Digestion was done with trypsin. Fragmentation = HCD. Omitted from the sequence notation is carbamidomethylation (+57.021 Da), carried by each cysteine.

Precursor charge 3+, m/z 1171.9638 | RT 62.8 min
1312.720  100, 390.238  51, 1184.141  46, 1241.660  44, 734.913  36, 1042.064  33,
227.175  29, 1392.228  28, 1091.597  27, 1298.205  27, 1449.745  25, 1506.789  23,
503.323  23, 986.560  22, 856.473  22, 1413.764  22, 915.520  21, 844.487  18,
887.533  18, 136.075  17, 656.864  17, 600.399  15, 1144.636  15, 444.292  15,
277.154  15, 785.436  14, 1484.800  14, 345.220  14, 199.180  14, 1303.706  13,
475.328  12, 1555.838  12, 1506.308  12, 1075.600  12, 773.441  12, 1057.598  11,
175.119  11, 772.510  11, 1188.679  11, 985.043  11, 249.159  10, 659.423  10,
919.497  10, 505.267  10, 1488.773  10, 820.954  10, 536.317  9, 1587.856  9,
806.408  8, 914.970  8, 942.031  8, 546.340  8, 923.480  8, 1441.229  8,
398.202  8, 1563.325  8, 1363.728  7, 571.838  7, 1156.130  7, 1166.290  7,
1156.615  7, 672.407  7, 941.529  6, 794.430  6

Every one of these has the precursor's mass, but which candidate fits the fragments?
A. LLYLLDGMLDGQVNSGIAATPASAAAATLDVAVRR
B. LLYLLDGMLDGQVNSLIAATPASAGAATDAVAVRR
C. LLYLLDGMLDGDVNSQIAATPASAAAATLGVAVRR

Choice A (LLYLLDGMLDGQVNSGIAATPASAAAATLDVAVRR).

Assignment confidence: 0.99
Ion assignments:
- 175.119: y_1 +R
- 600.399: y_5
- 536.317: y_10²⁺
- 571.838: y_11²⁺ +A
- 734.913: y_15²⁺
- 785.436: y_16²⁺ +T
- 820.954: y_17²⁺ +A
- 856.473: y_18²⁺ +A
- 941.529: y_20²⁺ +GI
- 985.043: y_21²⁺ +S
- 1042.064: y_22²⁺ +N
- 1091.597: y_23²⁺ +V
- 1184.141: y_25²⁺ +GQ
- 1241.660: y_26²⁺ +D
- 1298.205: y_27²⁺ +L
- 1363.728: y_28²⁺ +M
- 1392.228: y_29²⁺ +G
- 1449.745: y_30²⁺ +D
- 1506.308: y_31²⁺ +L
- 227.175: b_2 +LL
- 390.238: b_3 +Y
- 503.323: b_4 +L
- 919.497: b_8
- 1441.229: y_30-NH3²⁺
- 1413.764: b_13-H2O
- 199.180: a_2
- 475.328: a_4
- 1166.290: prec-NH3³⁺
- 249.159: internal LY-CO
- 277.154: internal LY
- 398.202: internal PASAA
- 505.267: internal YLLD
- 136.075: immonium Y
- 942.031: y_20²⁺ iso1